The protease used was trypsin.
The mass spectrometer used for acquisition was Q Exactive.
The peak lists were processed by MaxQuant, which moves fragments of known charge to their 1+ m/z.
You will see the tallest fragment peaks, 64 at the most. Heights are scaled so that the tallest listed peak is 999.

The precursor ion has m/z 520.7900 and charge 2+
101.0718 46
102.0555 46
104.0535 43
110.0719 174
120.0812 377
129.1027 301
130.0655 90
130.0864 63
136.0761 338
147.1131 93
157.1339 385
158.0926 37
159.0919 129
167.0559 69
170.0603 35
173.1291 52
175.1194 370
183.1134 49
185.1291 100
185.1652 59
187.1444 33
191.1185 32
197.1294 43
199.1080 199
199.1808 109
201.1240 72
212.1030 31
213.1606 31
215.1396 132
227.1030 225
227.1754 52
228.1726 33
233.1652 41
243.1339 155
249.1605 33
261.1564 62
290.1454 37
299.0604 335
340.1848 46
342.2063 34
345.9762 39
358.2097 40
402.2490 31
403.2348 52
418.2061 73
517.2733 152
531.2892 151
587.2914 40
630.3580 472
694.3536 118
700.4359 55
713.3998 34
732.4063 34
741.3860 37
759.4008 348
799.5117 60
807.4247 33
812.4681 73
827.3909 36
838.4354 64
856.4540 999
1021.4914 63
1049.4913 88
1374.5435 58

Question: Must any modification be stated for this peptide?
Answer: No, nothing to report.

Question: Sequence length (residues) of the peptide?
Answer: The peptide is 9 residues long.

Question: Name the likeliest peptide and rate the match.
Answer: ALPELNLDR [near certain, 99%]

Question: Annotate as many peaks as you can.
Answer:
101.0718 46 unassigned
102.0555 46 imm E
104.0535 43 unassigned
110.0719 174 unassigned
120.0812 377 unassigned
129.1027 301 unassigned
130.0655 90 unassigned
130.0864 63 unassigned
136.0761 338 unassigned
147.1131 93 unassigned
157.1339 385 a2+
158.0926 37 y1-NH3+
159.0919 129 unassigned
167.0559 69 unassigned
170.0603 35 unassigned
173.1291 52 unassigned
175.1194 370 y1+
183.1134 49 unassigned
185.1291 100 b2+
185.1652 59 unassigned
187.1444 33 unassigned
191.1185 32 unassigned
197.1294 43 unassigned
199.1080 199 unassigned
199.1808 109 unassigned
201.1240 72 unassigned
212.1030 31 unassigned
213.1606 31 unassigned
215.1396 132 unassigned
227.1030 225 unassigned
227.1754 52 unassigned
228.1726 33 unassigned
233.1652 41 unassigned
243.1339 155 unassigned
249.1605 33 unassigned
261.1564 62 unassigned
290.1454 37 y2+
299.0604 335 unassigned
340.1848 46 int LPE
342.2063 34 unassigned
345.9762 39 unassigned
358.2097 40 unassigned
402.2490 31 unassigned
403.2348 52 y3+
418.2061 73 unassigned
517.2733 152 y4+
531.2892 151 unassigned
587.2914 40 unassigned
630.3580 472 y5+
694.3536 118 unassigned
700.4359 55 unassigned
713.3998 34 unassigned
732.4063 34 unassigned
741.3860 37 y6-H2O+
759.4008 348 y6+
799.5117 60 unassigned
807.4247 33 unassigned
812.4681 73 unassigned
827.3909 36 unassigned
838.4354 64 y7-H2O+
856.4540 999 y7+
1021.4914 63 unassigned
1049.4913 88 unassigned
1374.5435 58 unassigned

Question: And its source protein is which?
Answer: Ubiquitin-like modifier-activating enzyme ATG7 (Tb10.26.0840, Q389M1), residues 405 to 413.